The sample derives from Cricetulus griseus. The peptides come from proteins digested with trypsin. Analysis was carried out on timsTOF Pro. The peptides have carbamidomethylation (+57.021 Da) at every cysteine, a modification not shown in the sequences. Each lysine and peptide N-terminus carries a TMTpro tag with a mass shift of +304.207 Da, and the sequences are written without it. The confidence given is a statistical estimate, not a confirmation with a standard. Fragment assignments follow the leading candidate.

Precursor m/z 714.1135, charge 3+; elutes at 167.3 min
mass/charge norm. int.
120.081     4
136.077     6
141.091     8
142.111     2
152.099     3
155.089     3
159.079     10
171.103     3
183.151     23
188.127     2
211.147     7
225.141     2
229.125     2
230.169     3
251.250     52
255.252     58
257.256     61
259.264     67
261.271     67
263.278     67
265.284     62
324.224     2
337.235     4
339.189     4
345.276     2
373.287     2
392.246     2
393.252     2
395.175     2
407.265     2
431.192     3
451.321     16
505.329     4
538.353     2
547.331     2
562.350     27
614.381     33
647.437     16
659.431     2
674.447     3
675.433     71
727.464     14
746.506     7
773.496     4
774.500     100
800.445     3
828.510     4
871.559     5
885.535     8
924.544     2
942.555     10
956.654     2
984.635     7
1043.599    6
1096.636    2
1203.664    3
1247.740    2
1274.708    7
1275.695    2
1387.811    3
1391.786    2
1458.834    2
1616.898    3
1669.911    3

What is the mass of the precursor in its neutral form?
M = (m/z − 1.00728) × 3 = 2139.319 Da.

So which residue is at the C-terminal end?
Residue: lysine (K).

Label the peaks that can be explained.
imm(Y) at 136.077; b1 at 392.246; y1 at 451.321; b2 at 505.329; b3 at 562.350; y2 at 614.381; a4 at 647.437; b4 at 675.433; y3 at 727.464; a5 at 746.506; b5 at 774.500; y4 at 828.510; b6 at 871.559; y5 at 885.535; y6-18 at 924.544; y6 at 942.555; b7 at 984.635; y7 at 1043.599

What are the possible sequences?
SLGLVPLLTGGTLYK (99%)

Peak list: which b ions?
b1, b2, b3, b4, b5, b6 and b7.

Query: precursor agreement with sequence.
Theory gives m/z 714.1128; the error is then +1.0 ppm.

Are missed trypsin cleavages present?
No missed cleavages.

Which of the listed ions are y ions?
y1, y2, y3, y4, y5, y6 and y7.